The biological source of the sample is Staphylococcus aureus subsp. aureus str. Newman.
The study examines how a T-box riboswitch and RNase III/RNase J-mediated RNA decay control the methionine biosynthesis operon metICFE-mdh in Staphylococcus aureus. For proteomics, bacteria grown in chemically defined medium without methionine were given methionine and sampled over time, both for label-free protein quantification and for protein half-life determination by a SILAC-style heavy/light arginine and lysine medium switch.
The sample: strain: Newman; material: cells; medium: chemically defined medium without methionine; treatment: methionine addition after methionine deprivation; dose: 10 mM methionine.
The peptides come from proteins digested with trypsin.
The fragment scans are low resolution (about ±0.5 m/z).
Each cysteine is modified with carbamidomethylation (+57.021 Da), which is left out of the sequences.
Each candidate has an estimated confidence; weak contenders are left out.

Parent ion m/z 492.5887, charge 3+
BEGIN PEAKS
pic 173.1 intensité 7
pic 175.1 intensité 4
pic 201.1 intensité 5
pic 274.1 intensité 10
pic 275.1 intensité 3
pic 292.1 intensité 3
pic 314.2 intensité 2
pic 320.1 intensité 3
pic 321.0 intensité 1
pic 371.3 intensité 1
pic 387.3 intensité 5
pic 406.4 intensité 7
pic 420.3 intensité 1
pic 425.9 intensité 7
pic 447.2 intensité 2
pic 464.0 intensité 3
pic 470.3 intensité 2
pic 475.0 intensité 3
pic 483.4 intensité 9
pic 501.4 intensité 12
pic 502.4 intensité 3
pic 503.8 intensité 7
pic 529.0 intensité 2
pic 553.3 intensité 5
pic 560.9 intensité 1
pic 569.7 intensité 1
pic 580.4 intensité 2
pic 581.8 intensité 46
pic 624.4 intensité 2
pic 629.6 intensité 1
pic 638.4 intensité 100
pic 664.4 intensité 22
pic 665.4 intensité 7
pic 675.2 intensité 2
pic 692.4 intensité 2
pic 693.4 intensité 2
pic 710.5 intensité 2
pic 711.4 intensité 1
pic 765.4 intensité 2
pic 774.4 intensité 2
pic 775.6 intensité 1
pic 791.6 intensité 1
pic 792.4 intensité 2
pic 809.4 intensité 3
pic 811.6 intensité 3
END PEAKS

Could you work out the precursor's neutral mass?
A neutral mass of 1474.744 Da follows from (m/z − 1.00728) × 3.

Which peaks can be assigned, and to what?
[(175.1, "y1 +R"), (765.4, "y6"), (503.8, "y8^2+ +LK"), (553.3, "y9^2+ +V"), (581.8, "y10^2+ +G"), (638.4, "y11^2+ +L"), (201.1, "b2 +SL"), (314.2, "b3 +L"), (470.3, "b5 +GV"), (173.1, "a2")]

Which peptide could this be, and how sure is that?
SLLGVLKDDDMNR (0.99)

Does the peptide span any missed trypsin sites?
1 altogether: after K7.

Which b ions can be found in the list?
b2, b3 and b5.

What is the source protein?
Uncharacterized protein (NWMN_2209, A0A0H3KEM7), residues 129 to 141.

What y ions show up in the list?
y1, y6, y8, y9, y10 and y11.